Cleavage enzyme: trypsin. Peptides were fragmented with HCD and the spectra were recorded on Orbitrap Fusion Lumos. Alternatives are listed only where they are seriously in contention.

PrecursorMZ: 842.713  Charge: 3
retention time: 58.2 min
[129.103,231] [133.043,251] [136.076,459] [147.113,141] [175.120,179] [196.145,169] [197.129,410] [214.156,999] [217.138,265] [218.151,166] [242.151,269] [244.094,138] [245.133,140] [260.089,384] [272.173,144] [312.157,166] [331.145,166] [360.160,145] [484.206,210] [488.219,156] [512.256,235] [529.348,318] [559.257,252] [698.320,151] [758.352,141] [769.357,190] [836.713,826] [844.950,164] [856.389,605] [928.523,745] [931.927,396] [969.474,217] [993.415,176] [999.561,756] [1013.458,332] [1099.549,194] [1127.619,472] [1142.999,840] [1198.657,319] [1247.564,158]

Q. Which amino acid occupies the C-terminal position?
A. That is lysine (K).

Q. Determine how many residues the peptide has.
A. A total of 23 residues.

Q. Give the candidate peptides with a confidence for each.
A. QISGDYGGQNMKDYLSAADYMAK - 0.99

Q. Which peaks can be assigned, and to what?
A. 129.103 is y1-H2O; 136.076 is imm. Y; 147.113 is y1; 214.156 is a2; 218.151 is y2; 242.151 is b2; 260.089 is int. SGD; 312.157 is b3-NH3; 484.206 is b5-NH3; 512.256 is y4; 698.320 is y6; 769.357 is y7; 836.713 is p-H2O+++; 856.389 is y8; 931.927 is y17++; 969.474 is y9; 1013.458 is y18++; 1142.999 is y21++; 1247.564 is y11

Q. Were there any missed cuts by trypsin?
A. 1, namely after K12.